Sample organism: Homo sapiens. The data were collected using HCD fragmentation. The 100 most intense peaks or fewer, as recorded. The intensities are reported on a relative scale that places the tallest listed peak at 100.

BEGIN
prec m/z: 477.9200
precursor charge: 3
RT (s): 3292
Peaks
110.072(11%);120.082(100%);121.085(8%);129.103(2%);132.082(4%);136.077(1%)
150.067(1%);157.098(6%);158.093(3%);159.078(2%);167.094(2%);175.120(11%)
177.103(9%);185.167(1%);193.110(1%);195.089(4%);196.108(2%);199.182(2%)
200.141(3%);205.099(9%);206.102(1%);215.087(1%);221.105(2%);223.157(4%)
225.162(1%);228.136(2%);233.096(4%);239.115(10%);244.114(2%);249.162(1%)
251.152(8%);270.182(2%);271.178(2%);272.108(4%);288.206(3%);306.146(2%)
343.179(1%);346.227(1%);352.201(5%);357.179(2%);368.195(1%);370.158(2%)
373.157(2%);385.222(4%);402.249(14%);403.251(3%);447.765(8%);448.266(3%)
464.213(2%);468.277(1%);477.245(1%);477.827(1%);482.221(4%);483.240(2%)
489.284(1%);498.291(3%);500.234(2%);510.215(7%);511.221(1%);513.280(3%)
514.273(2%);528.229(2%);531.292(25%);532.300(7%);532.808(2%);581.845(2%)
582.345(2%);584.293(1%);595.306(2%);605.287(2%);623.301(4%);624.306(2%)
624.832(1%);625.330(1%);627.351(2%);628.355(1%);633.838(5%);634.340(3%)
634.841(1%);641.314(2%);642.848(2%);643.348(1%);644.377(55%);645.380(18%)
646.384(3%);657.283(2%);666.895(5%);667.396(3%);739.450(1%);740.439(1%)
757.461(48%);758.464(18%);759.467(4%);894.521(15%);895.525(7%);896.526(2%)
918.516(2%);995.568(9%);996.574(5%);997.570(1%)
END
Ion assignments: 175.12 is y1 +R | 288.21 is y2 +L | 402.25 is y3 +N | 531.29 is y4 +E | 644.38 is y5 +L | 757.46 is y6 +L | 894.52 is y7 +H | 447.77 is y7^2 | 995.57 is y8 +T | 498.29 is y8^2 | 642.85 is y11^2 +GTM | 205.10 is b2 +FG | 306.15 is b3 +T | 158.09 is y1-17 | 271.18 is y2-17 | 385.22 is y3-17 | 513.28 is y4-18 | 627.35 is y5-17 | 739.45 is y6-18 | 740.44 is y6-17 | 489.28 is y8-18^2 | 633.84 is y11-18^2 | 657.28 is b6-18 | 177.10 is a2 | 159.08 is int(GT) | 200.14 is int(NL-28) | 215.09 is int(TM-18) | 221.11 is int(TH-18) | 223.16 is int(HL-28) | 228.14 is int(NL) | 233.10 is int(TM) | 239.12 is int(TH) | 251.15 is int(HL) | 352.20 is int(THL) | 357.18 is int(LEN) | 370.16 is int(MTH) | 483.24 is int(MTHL) | 110.07 is Imm-H | 120.08 is Imm-F | 121.09 is Imm-F+i | 206.10 is b2+i | 403.25 is y3+i | 448.27 is y7^2+i | 532.30 is y4+i | 628.36 is y5-17+i | 634.34 is y11-18^2+i | 634.84 is y11-18^2+2i | 643.35 is y11^2+i | 645.38 is y5+i | 646.38 is y5+2i | 758.46 is y6+i | 759.47 is y6+2i | 895.53 is y7+i | 896.53 is y7+2i | 996.57 is y8+i | 997.57 is y8+2i
Proposed peptide: FGTMTHLLENLR
ID confidence: 0.99
Modified residues: none | Monoisotopic mass: 1430.7340 Da | Mass error: +2.9 ppm | Backbone bonds with an ion: 11 of 11 | From protein: Matrilin-4 (MATN4, O95460) | Residues: 551-562 | Observed mass: 1430.738 Da | Order not fixed by the main ion series: none